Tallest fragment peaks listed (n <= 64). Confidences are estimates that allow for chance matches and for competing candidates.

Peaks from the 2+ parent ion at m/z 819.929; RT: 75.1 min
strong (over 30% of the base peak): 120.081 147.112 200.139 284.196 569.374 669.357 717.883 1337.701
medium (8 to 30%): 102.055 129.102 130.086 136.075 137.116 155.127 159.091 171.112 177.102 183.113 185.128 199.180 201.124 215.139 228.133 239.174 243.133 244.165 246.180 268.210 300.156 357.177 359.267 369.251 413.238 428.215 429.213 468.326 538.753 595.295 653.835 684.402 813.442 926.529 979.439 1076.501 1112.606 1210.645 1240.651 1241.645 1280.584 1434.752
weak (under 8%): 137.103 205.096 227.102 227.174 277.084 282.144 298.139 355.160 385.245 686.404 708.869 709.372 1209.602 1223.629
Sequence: GFPPSASLC(+57.02)LLDLVK + a sodium ion in place of a proton (+21.982 Da) (site open) - 40%; something unlisted - 60%
Peak identities: 120.081 = imm(F), 129.102 = y1-H2O, 130.086 = y1-NH3, 147.112 = y1, 177.102 = a2, 205.096 = b2, 246.180 = y2, 282.144 = internal-PPS, 359.267 = y3, 429.213 = internal-FPPS, 669.357 = y12^2+, 708.869 = y13-H2O^2+, 709.372 = y13-NH3^2+, 717.883 = y13^2+, 1223.629 = y11-NH3, 1240.651 = y11, 1280.584 = b12, 1337.701 = y12, 1434.752 = y13

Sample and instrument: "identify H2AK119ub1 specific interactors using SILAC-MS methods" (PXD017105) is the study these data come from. The sample was sourced from Homo sapiens. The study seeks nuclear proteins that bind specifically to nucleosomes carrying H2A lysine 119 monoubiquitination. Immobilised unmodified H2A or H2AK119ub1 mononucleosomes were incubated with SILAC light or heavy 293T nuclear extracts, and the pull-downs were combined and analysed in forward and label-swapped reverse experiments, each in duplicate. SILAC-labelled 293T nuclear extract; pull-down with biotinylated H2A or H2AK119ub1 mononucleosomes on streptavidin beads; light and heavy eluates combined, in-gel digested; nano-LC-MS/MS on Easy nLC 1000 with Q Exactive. Conditions of this sample: strain: HEK293T; material: nuclear extract pull-down; extract: mononucleosome pull-down, in-gel digest; bait: H2AK119ub1 mononucleosome and unmodified H2A mononucleosome mixed. Digestion was done with trypsin. The measurements used Q Exactive as the mass spectrometer and HCD for fragmentation.